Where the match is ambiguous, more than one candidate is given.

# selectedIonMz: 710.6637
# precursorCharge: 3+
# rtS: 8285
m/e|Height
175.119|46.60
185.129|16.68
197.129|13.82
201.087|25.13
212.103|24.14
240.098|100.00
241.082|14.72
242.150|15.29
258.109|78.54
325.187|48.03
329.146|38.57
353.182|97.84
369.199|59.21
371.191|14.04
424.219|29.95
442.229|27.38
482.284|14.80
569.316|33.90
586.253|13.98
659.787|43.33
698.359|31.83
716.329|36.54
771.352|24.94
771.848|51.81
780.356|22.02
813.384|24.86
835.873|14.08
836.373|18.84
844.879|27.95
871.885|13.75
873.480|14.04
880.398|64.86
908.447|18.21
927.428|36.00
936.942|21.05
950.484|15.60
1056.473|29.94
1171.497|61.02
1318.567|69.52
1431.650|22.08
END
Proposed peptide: EQIAEQLFDENDESIGHR 0.99
Mods: none
Calculated mass: 2128.9661 Da
Error: +1.5 ppm
Explained intensity: 90%
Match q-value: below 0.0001
Measured neutral mass: 2128.969 Da
Residues whose order the peaks leave open: E1-Q2, G16-H17
Peak labels: y1 175.119, int(IA) 185.129, int(AE) 201.087, b2-H2O 240.098, b2-NH3 241.082, int(QI) 242.150, b2 258.109, int(AEQ) 329.146, b3-H2O 353.182, y3 369.199, b3 371.191, b4-H2O 424.219, b4 442.229, y4 482.284, y5 569.316, y10++ 586.253, y11++ 659.787, y6 698.359, y12++ 716.329, y13-H2O++ 771.352, y13-NH3++ 771.848, y13++ 780.356, y7 813.384, y14-H2O++ 835.873, y14-NH3++ 836.373, y14++ 844.879, y15-NH3++ 871.885, y15++ 880.398, y8 927.428, y16++ 936.942, y9 1056.473, y10 1171.497, y11 1318.567, y12 1431.650

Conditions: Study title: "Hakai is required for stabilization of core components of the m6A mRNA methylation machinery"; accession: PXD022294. The sample was obtained from Drosophila melanogaster. Sample details: strain: S2R+; material: cells; genotype: control knockdown (lacZ dsRNA). Enzyme: trypsin. Fragmentation was carried out by HCD, with Q Exactive Plus as the instrument.